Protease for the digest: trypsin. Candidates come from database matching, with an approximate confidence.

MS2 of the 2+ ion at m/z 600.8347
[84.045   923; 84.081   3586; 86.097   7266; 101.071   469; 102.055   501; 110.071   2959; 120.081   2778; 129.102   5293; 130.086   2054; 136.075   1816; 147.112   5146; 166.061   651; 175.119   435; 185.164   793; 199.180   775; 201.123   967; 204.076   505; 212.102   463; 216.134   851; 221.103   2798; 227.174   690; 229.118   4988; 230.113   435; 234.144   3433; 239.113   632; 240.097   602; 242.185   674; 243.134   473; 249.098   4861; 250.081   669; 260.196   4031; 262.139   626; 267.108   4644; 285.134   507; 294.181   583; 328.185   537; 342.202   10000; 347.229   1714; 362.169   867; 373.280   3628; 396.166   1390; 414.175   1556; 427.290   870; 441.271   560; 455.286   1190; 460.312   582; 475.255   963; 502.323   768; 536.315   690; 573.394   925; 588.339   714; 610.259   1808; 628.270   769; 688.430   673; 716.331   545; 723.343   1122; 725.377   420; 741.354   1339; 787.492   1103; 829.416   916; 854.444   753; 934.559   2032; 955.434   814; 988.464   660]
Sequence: EHFVDLLLSK
Conf.: secure
Alternative assignments: -
Molecular formula: C56H89N13O16
Theoretical neutral mass: 1199.6550 Da
Mass error: -0.1 ppm
Matched intensity: 77%
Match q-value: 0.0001
Fragment assignments: int DLL (342.202) | Imm-L/I (86.097) | y1-H2O (129.102) | y1 (147.112) | int DL (229.118) | b2-H2O (249.098) | b2 (267.108) | Imm-K-NH3 (84.081) | y2 (234.144) | Imm-H (110.071) | Imm-F (120.081) | y1-NH3 (130.086) | y8 (934.559) | b5-H2O (610.259) | y3 (347.229) | b3 (414.175) | b3-H2O (396.166) | b6 (741.354) | int DLLL (455.286) | b6-H2O (723.343) | y7 (787.492) | int LS (201.123) | b8-H2O++ (475.255) | y5 (573.394) | Imm-E-H2O (84.045) | int LLLS (427.290) | int FVD (362.169) | y2-H2O (216.134) | int LL-CO (199.180) | b5 (628.270) | b7 (854.444) | int LL (227.174) | y9++ (536.315) | y6 (688.430) | a2 (239.113) | y4 (460.312) | int VDLL (441.271) | int VDL (328.185) | int HF (285.134) | a1 (102.055)